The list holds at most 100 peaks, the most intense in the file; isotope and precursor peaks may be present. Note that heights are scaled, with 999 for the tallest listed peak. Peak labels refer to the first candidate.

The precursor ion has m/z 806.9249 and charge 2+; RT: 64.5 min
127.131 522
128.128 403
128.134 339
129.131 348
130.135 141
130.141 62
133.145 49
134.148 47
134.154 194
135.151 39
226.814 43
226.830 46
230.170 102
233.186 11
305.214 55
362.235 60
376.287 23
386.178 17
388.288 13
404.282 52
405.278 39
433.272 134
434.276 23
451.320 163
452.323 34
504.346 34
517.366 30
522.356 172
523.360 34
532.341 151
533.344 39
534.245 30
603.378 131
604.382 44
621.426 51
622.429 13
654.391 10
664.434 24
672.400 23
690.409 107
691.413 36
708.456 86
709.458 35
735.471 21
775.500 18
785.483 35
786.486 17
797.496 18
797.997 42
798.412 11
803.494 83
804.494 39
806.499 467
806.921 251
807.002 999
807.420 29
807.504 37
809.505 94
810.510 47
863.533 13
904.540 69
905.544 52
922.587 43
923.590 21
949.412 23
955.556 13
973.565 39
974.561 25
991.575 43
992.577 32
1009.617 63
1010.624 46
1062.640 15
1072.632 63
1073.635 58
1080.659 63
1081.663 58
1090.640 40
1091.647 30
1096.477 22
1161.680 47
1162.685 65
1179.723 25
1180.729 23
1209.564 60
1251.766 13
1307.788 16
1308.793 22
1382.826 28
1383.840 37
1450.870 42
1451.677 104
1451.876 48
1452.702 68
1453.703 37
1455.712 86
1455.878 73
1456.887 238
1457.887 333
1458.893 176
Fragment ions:
127.13	reporter ion
128.13	reporter ion
128.13	reporter ion
129.13	reporter ion
130.14	reporter ion
130.14	reporter ion
133.15	reporter ion
134.15	reporter ion
134.15	reporter ion
135.15	reporter ion
305.21	cleaved tag
376.29	a1
386.18	y3-17
404.28	b1
517.37	b2
534.25	y4
664.43	b3
735.47	b4
798.41	precursor-17^2+
806.92	precursor^2+
807.42	precursor^2+ 13C
863.53	b5
949.41	y8
1096.48	y9
1209.56	y10
Putative peptide: (tmtpro)-VLFAQSEMNNR
Match probability: 90%
Modifications: a TMTpro tag on the N-terminus | Elemental formula: C63[13C]7H114N18[15N]2O21S | Calculated mass: 1611.8364 Da | Error: -0.7 ppm | Share of listed intensity explained: 33% | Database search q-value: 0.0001 | From protein: DNA gyrase subunit A (gyrA, Q6MRR7) | Observed mass: 1611.835 Da | Order taken from the database: S6-E7, M8-R11
Looks chimeric with: (tmtpro)-GAVASLTSVAK(tmtpro), 2+, precursor 806.50. Ions: b2 433.27, y1 451.32, y2 522.36, b3 532.34, b4 603.38, y3 621.43, b5 690.41, y4 708.46, b6 803.49, y5 809.51, b7 904.54, y6 922.59, b8 991.58, y7 1009.62, y8 1080.66, b9 1090.64, b10 1161.68, y9 1179.72

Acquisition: The sample was prepared from Bdellovibrio bacteriovorus HD100. Conditions of this sample: strain: HD100 and K-12 MG1655; material: cell pellet; genotype: wild type; medium: Ca/HEPES buffer. The protease here was trypsin. The spectra were recorded on Orbitrap Fusion Lumos.